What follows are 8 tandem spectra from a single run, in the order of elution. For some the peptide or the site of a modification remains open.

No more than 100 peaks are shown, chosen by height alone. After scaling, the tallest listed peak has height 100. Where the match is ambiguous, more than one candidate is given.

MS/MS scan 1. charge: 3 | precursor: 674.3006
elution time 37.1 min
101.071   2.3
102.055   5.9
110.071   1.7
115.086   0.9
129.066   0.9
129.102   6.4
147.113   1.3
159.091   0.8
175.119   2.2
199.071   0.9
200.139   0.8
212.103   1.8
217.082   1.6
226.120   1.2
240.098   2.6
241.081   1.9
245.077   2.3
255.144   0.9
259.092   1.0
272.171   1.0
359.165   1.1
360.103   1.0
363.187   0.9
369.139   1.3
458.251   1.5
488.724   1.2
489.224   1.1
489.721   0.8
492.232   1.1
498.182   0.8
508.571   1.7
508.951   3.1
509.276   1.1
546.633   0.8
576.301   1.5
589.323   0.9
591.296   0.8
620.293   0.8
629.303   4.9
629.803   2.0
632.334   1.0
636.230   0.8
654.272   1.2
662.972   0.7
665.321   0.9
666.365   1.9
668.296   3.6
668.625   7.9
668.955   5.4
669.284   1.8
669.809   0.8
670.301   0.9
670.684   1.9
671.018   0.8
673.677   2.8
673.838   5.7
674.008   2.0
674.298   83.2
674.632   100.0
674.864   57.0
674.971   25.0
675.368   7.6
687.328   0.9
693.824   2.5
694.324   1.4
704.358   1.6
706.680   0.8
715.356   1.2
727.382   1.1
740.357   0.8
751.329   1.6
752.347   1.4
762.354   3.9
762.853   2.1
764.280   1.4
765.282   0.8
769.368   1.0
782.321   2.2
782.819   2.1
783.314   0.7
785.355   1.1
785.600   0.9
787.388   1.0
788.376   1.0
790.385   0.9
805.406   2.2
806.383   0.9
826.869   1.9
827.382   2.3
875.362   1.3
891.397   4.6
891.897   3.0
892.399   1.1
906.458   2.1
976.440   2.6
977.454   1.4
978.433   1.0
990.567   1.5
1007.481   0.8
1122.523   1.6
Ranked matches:
#1 QE[-18.0106]EEHEQREEQEWPR (prob. 0.80)
#2 QEE[-18.0106]EHEQREEQEWPR (prob. 0.05)
Peak annotations, taking the likeliest candidate: 101.07 (a1+), 102.06 (imm(E)), 110.07 (imm(H)), 159.09 (imm(W)), 175.12 (y1+), 212.10 (a2+), 240.10 (b2+), 255.14 (y2-NH3+), 272.17 (y2+), 369.14 (b3+), 458.25 (y3+), 498.18 (b4+), 620.29 (y9-H2O++), 629.30 (y9++), 629.80 (y9++ M+1), 668.30 (p-H2O+++), 668.63 (p-NH3+++), 668.96 (p-NH3+++ M+1), 669.28 (p-NH3+++ M+2), 674.30 (p+++), 674.63 (p+++ M+1), 674.97 (p+++ M+2), 693.82 (y10++), 694.32 (y10++ M+1), 715.36 (y5+), 762.35 (y11++), 762.85 (y11++ M+1), 764.28 (b6+), 765.28 (b6+ M+1), 782.32 (b12++), 782.82 (b12++ M+1), 783.31 (b12++ M+2), 826.87 (y12++), 827.38 (y6-NH3+), 875.36 (b13++), 891.40 (y13++), 891.90 (y13++ M+1), 892.40 (y13++ M+2)

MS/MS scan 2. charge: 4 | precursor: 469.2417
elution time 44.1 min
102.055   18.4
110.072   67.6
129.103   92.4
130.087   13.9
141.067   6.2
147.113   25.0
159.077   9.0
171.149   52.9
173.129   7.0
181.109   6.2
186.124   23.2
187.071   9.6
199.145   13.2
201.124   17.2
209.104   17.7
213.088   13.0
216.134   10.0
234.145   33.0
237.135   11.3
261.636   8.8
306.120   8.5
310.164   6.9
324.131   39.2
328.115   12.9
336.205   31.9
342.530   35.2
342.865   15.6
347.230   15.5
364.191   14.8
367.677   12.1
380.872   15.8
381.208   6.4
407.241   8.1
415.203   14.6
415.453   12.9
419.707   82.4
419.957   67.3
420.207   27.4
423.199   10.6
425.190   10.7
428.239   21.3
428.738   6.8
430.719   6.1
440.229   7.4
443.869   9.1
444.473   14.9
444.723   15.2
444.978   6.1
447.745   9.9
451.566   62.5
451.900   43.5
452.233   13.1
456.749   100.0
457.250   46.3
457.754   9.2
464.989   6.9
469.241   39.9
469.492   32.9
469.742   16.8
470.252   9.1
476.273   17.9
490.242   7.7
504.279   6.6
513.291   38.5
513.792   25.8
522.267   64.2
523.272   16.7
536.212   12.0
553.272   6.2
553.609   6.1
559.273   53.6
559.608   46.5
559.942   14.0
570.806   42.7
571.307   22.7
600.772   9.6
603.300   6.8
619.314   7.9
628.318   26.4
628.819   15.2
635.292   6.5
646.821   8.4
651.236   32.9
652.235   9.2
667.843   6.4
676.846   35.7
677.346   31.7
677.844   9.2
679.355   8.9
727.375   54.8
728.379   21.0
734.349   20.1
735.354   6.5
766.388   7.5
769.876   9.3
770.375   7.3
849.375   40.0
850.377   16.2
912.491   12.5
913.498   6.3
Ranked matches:
#1 VVHADPDDLGKGGHELSK (prob. 0.99)
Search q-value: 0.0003
Peak annotations: 102.06 (imm(E)), 110.07 (imm(H)), 129.10 (y1-H2O+), 130.09 (y1-NH3+), 147.11 (y1+), 159.08 (int AD-CO), 171.15 (a2+), 173.13 (int LS-CO), 181.11 (int HA-CO), 186.12 (int GK), 187.07 (int AD), 199.15 (b2+), 201.12 (int LS), 209.10 (int HA), 213.09 (int DP), 216.13 (y2-H2O+), 234.15 (y2+), 237.14 (int VH), 261.64 (b5++), 310.16 (b6++), 324.13 (int HAD), 328.12 (int DPD), 336.21 (b3+), 342.53 (y10+++), 342.87 (y10+++ M+1), 347.23 (y3+), 364.19 (y7++), 367.68 (b7++), 380.87 (y11+++), 381.21 (y11+++ M+1), 407.24 (b4+), 419.71 (y16++++), 419.96 (y16++++ M+1), 420.21 (y16++++ M+2), 423.20 (int VHAD), 425.19 (b8++), 428.24 (y8++), 428.74 (y8++ M+1), 444.47 (y17++++), 444.72 (y17++++ M+1), 444.98 (y17++++ M+2), 447.75 (y9-H2O++), 451.57 (y13+++), 451.90 (y13+++ M+1), 452.23 (y13+++ M+2), 456.75 (y9++), 457.25 (y9++ M+1), 457.75 (y9++ M+2), 464.99 (p-NH3++++), 469.24 (p++++), 469.49 (p++++ M+1), 469.74 (p++++ M+2), 476.27 (y4+), 513.29 (y10++), 513.79 (y10++ M+1), 522.27 (b5+), 523.27 (b5+ M+1), 559.27 (y16+++), 559.61 (y16+++ M+1), 559.94 (y16+++ M+2), 570.81 (y11++), 571.31 (y11++ M+1), 628.32 (y12++), 628.82 (y12++ M+1), 667.84 (y13-H2O++), 676.85 (y13++), 677.35 (y13++ M+1), 677.84 (y13++ M+2), 727.38 (y7+), 728.38 (y7+ M+1), 734.35 (b7+), 735.35 (b7+ M+1), 769.88 (y15++), 770.38 (y15++ M+1), 849.38 (b8+), 850.38 (b8+ M+1), 912.49 (y9+), 913.50 (y9+ M+1)

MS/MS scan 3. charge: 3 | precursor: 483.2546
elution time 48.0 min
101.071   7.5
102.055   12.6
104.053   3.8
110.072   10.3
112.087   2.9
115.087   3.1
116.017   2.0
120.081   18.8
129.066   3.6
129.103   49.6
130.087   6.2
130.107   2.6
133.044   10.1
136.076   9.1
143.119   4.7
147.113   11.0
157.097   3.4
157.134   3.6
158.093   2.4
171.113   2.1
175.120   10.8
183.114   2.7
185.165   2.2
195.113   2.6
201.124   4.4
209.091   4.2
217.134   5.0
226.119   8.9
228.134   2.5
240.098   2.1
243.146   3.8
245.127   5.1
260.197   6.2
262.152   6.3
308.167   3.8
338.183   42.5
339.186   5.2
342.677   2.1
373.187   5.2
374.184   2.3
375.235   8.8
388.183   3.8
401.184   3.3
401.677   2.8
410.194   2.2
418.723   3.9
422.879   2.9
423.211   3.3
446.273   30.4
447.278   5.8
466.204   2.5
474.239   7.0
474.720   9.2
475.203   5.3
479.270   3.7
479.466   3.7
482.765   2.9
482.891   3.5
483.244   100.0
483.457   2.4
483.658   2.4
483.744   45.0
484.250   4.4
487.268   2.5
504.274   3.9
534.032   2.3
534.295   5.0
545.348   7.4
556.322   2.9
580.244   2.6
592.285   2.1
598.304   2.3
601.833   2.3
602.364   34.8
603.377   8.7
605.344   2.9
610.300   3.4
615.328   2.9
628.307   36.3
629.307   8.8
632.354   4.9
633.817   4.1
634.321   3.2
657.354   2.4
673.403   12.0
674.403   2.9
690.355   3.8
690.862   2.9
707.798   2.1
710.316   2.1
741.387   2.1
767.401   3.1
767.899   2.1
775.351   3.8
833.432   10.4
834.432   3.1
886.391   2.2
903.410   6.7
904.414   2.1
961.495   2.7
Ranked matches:
#1 NKPFQC[+57.0215]AGVALSR (prob. 0.99)
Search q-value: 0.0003
Peak annotations: 101.07 (imm(Q)), 112.09 (imm(R-NH3)), 120.08 (imm(F)), 133.04 (imm(C(cam))), 158.09 (y1-NH3+), 175.12 (y1+), 226.12 (b2-NH3+), 228.13 (int AGV), 243.15 (b2+), 245.13 (y2-NH3+), 262.15 (y2+), 308.17 (b5++), 373.19 (int PFQ), 375.24 (y3+), 388.18 (b6++), 446.27 (y4+), 447.28 (y4+ M+1), 487.27 (b4+), 545.35 (y5+), 598.30 (b5-NH3+), 602.36 (y6+), 615.33 (b5+), 673.40 (y7+), 674.40 (y7+ M+1), 775.35 (b6+), 833.43 (y8+), 834.43 (y8+ M+1), 886.39 (b8-NH3+), 903.41 (b8+), 904.41 (b8+ M+1), 961.50 (y9+)

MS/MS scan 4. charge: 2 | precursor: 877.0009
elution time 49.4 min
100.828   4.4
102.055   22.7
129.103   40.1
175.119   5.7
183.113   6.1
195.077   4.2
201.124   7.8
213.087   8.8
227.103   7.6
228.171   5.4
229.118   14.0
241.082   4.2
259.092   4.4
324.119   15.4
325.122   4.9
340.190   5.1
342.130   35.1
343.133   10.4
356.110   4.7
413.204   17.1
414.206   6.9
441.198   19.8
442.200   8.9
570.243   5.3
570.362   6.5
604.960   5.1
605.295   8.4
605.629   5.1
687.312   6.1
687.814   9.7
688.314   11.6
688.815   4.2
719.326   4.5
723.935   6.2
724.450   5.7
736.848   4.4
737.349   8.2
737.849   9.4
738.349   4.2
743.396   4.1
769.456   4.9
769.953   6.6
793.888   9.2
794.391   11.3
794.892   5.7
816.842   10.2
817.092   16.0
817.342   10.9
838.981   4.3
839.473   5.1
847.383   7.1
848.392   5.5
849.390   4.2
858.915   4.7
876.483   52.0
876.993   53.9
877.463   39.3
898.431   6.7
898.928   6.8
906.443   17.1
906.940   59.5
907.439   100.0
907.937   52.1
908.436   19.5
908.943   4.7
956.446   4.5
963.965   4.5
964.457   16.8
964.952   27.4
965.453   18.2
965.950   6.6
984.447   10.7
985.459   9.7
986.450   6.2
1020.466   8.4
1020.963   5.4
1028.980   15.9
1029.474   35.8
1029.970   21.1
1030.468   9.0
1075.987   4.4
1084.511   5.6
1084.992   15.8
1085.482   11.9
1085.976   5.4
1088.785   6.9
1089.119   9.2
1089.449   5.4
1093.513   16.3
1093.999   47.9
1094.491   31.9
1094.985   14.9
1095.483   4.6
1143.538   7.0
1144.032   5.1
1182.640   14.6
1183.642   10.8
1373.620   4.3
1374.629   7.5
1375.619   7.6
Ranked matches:
#1 VDVKKPDVKPVQITEG picked at isotope +1 (prob. 0.60)
Peak annotations: 102.06 (imm(E)), 570.36 (b5+), 723.94 (b13++), 743.40 (y7+), 769.46 (y14++), 769.95 (y14++ M+1), 838.98 (b15++), 1182.64 (y11+), 1183.64 (y11+ M+1)

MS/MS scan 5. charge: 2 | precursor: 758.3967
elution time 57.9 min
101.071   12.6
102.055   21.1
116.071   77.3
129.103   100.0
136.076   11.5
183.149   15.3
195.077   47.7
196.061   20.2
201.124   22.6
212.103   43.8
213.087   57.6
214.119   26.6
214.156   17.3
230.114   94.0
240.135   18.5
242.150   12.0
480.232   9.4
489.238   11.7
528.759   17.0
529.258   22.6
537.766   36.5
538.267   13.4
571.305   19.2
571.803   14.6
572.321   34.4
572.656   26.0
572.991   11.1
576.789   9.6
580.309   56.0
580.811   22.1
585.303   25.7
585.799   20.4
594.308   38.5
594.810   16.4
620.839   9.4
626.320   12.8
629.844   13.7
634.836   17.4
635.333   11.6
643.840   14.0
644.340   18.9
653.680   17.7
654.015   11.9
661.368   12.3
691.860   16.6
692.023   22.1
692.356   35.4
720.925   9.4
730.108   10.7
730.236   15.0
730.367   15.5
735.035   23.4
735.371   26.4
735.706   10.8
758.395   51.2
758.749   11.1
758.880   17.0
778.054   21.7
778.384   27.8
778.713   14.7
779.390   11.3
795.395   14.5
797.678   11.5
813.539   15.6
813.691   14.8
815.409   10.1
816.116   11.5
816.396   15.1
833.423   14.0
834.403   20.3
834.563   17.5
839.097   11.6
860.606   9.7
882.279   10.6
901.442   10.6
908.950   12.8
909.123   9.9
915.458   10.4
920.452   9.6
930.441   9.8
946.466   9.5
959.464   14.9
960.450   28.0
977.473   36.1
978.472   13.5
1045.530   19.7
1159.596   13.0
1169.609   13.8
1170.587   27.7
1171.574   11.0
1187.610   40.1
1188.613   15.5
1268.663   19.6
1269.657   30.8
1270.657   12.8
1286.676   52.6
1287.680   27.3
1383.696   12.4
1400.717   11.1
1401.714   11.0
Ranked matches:
#1 QLKYQGN[+0.9840]SGPLVNP (prob. 0.95)
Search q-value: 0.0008
Peak annotations: 101.07 (a1+), 116.07 (y1+), 136.08 (imm(Y)), 212.10 (y2-H2O+), 213.09 (y2-NH3+), 214.12 (int VN), 214.16 (a2+), 230.11 (y2+), 242.15 (b2+), 480.23 (b9-H2O++), 489.24 (b9++), 528.76 (b10-H2O++), 529.26 (b10-NH3++), 537.77 (b10++), 538.27 (b10++ M+1), 585.30 (b11-H2O++), 585.80 (b11-H2O++ M+1), 594.31 (b11++), 594.81 (b11++ M+1), 634.84 (b12-H2O++), 635.33 (b12-H2O++ M+1), 643.84 (b12++), 644.34 (b5-NH3+), 661.37 (b5+), 691.86 (b13-H2O++), 692.36 (b13-NH3++), 758.40 (p++), 815.41 (b7-H2O+), 816.40 (b7-NH3+), 833.42 (b7+), 920.45 (b8+), 959.46 (b9-H2O+), 960.45 (b9-NH3+), 977.47 (b9+), 978.47 (b9+ M+1), 1169.61 (b11-H2O+), 1170.59 (b11-NH3+), 1187.61 (b11+), 1188.61 (b11+ M+1), 1268.66 (b12-H2O+), 1269.66 (b12-NH3+), 1270.66 (b12-NH3+ M+1), 1286.68 (b12+), 1287.68 (b12+ M+1), 1383.70 (b13-NH3+), 1400.72 (b13+), 1401.71 (b13+ M+1)

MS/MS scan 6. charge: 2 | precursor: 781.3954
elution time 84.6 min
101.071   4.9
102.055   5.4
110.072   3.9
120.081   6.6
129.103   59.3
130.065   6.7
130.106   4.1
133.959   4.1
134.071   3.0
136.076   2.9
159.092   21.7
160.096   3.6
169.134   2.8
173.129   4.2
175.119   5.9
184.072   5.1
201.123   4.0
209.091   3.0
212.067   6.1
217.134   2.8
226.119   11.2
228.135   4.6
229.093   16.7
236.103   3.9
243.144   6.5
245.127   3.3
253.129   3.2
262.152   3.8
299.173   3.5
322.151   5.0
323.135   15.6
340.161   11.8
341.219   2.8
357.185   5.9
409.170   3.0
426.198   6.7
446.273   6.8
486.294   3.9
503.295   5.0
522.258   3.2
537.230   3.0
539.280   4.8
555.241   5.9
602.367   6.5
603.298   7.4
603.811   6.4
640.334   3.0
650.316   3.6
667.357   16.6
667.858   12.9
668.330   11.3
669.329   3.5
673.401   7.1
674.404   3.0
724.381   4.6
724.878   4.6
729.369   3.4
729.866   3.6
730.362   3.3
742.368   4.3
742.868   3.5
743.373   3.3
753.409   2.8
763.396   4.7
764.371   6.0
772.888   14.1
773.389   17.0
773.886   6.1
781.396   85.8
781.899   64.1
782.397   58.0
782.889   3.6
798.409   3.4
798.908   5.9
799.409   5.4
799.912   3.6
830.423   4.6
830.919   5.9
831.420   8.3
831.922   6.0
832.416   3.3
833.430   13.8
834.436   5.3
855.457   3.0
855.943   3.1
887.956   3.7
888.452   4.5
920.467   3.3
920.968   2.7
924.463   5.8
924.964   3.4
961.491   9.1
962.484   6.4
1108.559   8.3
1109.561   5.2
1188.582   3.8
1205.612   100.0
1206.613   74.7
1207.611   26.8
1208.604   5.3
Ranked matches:
#1 NNKPFQC[+57.0215]AGVALSR (prob. 0.99)
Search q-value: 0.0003
Peak annotations: 101.07 (imm(Q)), 120.08 (imm(F)), 173.13 (int LS-CO), 175.12 (y1+), 201.12 (int LS), 212.07 (b2-NH3+), 228.14 (int AGV), 229.09 (b2+), 243.14 (int NK), 245.13 (y2-NH3+), 262.15 (y2+), 299.17 (int AGVA), 340.16 (b3-NH3+), 341.22 (int GVAL), 357.19 (b3+), 446.27 (y4+), 602.37 (y6+), 667.36 (y12++), 667.86 (y12++ M+1), 673.40 (y7+), 674.40 (y7+ M+1), 724.38 (y13++), 724.88 (y13++ M+1), 729.37 (b6+), 772.89 (p-NH3++), 773.39 (p-NH3++ M+1), 773.89 (p-NH3++ M+2), 781.40 (p++), 781.90 (p++ M+1), 782.40 (p++ M+2), 833.43 (y8+), 834.44 (y8+ M+1), 961.49 (y9+), 1108.56 (y10+), 1109.56 (y10+ M+1), 1188.58 (y11-NH3+), 1205.61 (y11+), 1206.61 (y11+ M+1), 1207.61 (y11+ M+2), 1208.60 (y11+ M+3)

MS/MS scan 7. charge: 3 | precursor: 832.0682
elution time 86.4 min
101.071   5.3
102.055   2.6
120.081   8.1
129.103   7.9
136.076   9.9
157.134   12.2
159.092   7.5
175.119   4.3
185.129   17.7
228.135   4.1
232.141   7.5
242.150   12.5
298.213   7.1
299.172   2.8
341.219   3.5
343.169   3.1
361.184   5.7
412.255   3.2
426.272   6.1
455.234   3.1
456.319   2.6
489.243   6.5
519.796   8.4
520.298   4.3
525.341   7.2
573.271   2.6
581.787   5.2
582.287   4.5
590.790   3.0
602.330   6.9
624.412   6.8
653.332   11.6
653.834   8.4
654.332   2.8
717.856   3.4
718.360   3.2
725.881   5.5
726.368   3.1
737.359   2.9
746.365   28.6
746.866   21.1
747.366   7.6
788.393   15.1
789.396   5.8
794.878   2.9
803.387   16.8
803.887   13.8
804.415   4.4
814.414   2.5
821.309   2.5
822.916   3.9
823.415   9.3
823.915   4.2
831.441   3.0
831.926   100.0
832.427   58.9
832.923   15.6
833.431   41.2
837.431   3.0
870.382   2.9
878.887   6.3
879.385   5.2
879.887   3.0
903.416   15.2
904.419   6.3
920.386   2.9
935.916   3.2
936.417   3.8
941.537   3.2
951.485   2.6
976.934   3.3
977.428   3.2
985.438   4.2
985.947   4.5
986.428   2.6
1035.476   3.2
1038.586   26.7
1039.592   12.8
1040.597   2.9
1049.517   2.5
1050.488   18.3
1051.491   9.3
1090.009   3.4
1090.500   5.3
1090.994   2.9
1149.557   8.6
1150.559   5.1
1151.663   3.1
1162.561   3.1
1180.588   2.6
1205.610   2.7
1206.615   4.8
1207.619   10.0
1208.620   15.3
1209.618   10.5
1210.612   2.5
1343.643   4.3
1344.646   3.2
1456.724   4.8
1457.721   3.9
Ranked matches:
#1 ALIQVVNC[+47.9847]NGERVFDGELQEGR (prob. 0.90)
Peak annotations: 101.07 (imm(Q)), 102.06 (imm(E)), 120.08 (imm(F)), 157.13 (a2+), 175.12 (y1+), 185.13 (b2+), 228.14 (int QV), 232.14 (y2+), 242.15 (int IQ), 298.21 (b3+), 341.22 (int IQV), 361.18 (y3+), 426.27 (b4+), 489.24 (y4+), 525.34 (b5+), 602.33 (y5+), 624.41 (b6+), 653.33 (y11++), 653.83 (y11++ M+1), 654.33 (y11++ M+2), 717.86 (y12++), 718.36 (y12++ M+1), 737.36 (y13-H2O++), 746.37 (y13++), 746.87 (y13++ M+1), 747.37 (y13++ M+2), 788.39 (y7+), 789.40 (y7+ M+1), 794.88 (y14-NH3++), 803.39 (y14++), 803.89 (y14++ M+1), 878.89 (y15++), 879.39 (y15++ M+1), 879.89 (y15++ M+2), 903.42 (y8+), 904.42 (y8+ M+1), 976.93 (y17-NH3++), 977.43 (y17-NH3++ M+1), 985.44 (y17++), 985.95 (y17++ M+1), 1050.49 (y9+), 1051.49 (y9+ M+1), 1090.50 (y19-NH3++), 1090.99 (y19-NH3++ M+1), 1149.56 (y10+), 1150.56 (y10+ M+1)

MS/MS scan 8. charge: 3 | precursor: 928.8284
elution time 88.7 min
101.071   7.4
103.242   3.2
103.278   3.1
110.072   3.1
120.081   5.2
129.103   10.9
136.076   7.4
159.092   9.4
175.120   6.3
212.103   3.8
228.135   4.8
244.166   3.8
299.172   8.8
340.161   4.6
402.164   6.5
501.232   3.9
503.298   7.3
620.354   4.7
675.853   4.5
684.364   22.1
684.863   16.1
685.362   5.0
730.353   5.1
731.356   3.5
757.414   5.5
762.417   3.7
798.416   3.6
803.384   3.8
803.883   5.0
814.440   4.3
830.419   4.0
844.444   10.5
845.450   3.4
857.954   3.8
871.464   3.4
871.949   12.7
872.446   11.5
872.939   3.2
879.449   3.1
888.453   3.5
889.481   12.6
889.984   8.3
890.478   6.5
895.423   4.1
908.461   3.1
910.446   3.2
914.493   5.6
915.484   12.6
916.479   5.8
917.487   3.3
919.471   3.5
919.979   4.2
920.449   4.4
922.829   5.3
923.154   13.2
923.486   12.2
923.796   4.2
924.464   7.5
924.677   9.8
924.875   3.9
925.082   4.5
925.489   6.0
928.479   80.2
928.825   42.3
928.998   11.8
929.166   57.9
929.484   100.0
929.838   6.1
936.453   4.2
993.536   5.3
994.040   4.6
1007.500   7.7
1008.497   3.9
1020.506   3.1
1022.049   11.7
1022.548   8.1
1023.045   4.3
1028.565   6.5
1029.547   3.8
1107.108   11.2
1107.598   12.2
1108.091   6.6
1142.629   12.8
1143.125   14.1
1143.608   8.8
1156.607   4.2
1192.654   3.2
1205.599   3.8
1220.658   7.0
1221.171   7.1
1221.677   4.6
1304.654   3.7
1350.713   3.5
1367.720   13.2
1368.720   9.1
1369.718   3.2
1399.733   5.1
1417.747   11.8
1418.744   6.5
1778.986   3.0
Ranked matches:
#1 N[+0.9840]TQGVAGLGHAPISLPNQLASHFGLQR (prob. 0.90)
#2 NTQ[+0.9840]GVAGLGHAPISLPNQLASHFGLQR (prob. 0.05)
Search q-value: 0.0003
Peak annotations, taking the likeliest candidate: 101.07 (imm(Q)), 110.07 (imm(H)), 120.08 (imm(F)), 175.12 (y1+), 212.10 (int PN), 228.14 (int GVA), 299.17 (int GLQ), 340.16 (int PNQ), 402.16 (b4+), 501.23 (b5+), 620.35 (y5+), 675.85 (y12-NH3++), 684.36 (y12++), 684.86 (y12++ M+1), 685.36 (y12++ M+2), 757.41 (y6+), 844.44 (y7+), 845.45 (y7+ M+1), 889.48 (y16++), 889.98 (y16++ M+1), 890.48 (y26+++), 908.46 (a10+), 915.48 (y8+), 922.83 (p-H2O+++), 923.15 (p-NH3+++), 923.49 (p-NH3+++ M+1), 928.83 (p+++), 929.17 (p+++ M+1), 936.45 (b10+), 993.54 (y18++), 994.04 (y18++ M+1), 1007.50 (b11+), 1008.50 (b11+ M+1), 1022.05 (y19++), 1022.55 (y19++ M+1), 1023.05 (y19++ M+2), 1028.57 (y9+), 1107.11 (y21++), 1142.63 (y22++), 1143.13 (y22++ M+1), 1156.61 (y10+), 1220.66 (y24++), 1304.65 (b14+), 1350.71 (y12-NH3+), 1367.72 (y12+), 1368.72 (y12+ M+1), 1369.72 (y12+ M+2), 1399.73 (b15-H2O+), 1417.75 (b15+), 1418.74 (b15+ M+1)

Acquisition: Sample details: material: tempeh; extract: SDS lysate, S-Trap tryptic peptides. Proteins were proteolysed with trypsin. The spectra come from Orbitrap Exploris 480, and fragmentation was by HCD.